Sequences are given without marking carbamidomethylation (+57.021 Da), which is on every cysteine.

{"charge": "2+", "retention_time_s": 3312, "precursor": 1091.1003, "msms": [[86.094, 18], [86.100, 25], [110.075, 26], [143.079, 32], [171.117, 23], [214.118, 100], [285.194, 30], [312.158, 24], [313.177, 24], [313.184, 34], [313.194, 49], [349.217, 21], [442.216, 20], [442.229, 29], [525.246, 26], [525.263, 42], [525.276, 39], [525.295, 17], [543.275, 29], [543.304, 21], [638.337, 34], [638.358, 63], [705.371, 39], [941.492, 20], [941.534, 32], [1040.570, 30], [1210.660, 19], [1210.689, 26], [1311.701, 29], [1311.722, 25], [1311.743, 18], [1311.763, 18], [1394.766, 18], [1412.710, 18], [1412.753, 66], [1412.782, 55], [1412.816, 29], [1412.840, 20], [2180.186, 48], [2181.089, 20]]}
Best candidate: (carb)-VAVETLITTGLVHVAGEVTTK
Confidence: highly likely
Mods: carbamylation on the N-terminus | Elemental formula: C96H165N25O32 | Theoretical neutral mass: 2180.2052 Da | Intensity explained: 47% | Bond coverage: 11 of 20 | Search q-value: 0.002 | From protein: S-adenosylmethionine synthase (metK, A0ABN8V6U5) | Order taken from the database: G10-L11, H13-V14, A15-K21
Assigned peaks: 705.371: y7, 941.492: y9, 1040.570: y10, 1210.689: y12, 1311.722: y13, 1412.782: y14, 143.079: b1, 214.118: b2, 313.184: b3, 442.229: b4, 543.275: b5, 1394.766: y14-H2O, 525.263: b5-H2O, 638.358: b6-H2O, 285.194: a3, 86.094: Imm-L/I

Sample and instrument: In terms of species, the sample is from Streptomyces globisporus. Recorded for this sample: material: mycelium; setting: rhizosphere isolate of wild medicinal plants; medium: ISP-4 broth; time: 3 days growth; extract: intracellular proteins, tryptic digest. Digestion: trypsin. Data acquired on TripleTOF 5600.